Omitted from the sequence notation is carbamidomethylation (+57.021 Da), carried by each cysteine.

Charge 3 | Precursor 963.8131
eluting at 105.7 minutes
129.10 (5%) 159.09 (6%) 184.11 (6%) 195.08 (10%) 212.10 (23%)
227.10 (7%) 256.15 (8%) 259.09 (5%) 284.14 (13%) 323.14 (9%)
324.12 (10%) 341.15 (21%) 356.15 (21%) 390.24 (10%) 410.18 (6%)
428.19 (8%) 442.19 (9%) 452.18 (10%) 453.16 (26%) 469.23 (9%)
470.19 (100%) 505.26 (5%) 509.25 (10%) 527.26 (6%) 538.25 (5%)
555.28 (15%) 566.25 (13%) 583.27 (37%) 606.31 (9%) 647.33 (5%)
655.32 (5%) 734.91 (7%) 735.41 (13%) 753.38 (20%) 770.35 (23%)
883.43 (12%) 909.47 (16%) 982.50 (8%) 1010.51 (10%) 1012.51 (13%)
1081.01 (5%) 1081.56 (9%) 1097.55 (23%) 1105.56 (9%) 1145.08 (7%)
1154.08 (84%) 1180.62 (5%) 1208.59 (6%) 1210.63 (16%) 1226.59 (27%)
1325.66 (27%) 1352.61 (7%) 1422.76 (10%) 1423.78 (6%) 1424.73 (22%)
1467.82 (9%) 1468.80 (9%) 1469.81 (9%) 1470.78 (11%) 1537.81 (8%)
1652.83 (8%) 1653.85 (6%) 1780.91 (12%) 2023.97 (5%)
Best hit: NPEEIPWGSVGADIVVESTGVFTDKDK (prob. 0.99)
Molecular formula: C128H197N31O45
Monoisotopic mass: 2888.4080 Da
Precursor mass error: +3.3 ppm
Backbone bonds with an ion: 19 of 26
Stretches of unproven order: N1-P2, G8-V10, G11-A12, G20-V21, K25-K27
Annotated peaks: y1-H2O+ at 129.10; W immonium at 159.09; a2+ at 184.11; b2-NH3+ at 195.08; b2+ at 212.10; int(PE) at 227.10; int(PW-CO) at 256.15; int(EE) at 259.09; int(PW) at 284.14; b3-H2O+ at 323.14; b3-NH3+ at 324.12; b3+ at 341.15; int(PEE) at 356.15; y3+ at 390.24; int(PWGS) at 428.19; a4+ at 442.19; b4-H2O+ at 452.18; b4-NH3+ at 453.16; int(PEEI) at 469.23; b4+ at 470.19; y4+ at 505.26; int(PWGSV) at 527.26; a5+ at 555.28; b5-NH3+ at 566.25; b5+ at 583.27; y5+ at 606.31; y6+ at 753.38; y8+ at 909.47; y9+ at 1010.51; y20++ at 1012.51; y10+ at 1097.55; y21++ at 1105.56; y22-H2O++ at 1145.08; y22++ at 1154.08; y11-H2O+ at 1208.59; y23++ at 1210.63; y11+ at 1226.59; y12+ at 1325.66; b13+ at 1352.61; y13+ at 1424.73; y14+ at 1537.81; y15+ at 1652.83; y17+ at 1780.91

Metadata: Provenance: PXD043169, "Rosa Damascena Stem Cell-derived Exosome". Sample origin: Rosa x damascena. Conditions of this sample: material: stem cell-derived exosome; extract: SDS-PAGE in-gel tryptic digest. The protein sample was treated with trypsin for digestion. The experiment used Q Exactive as its mass spectrometer.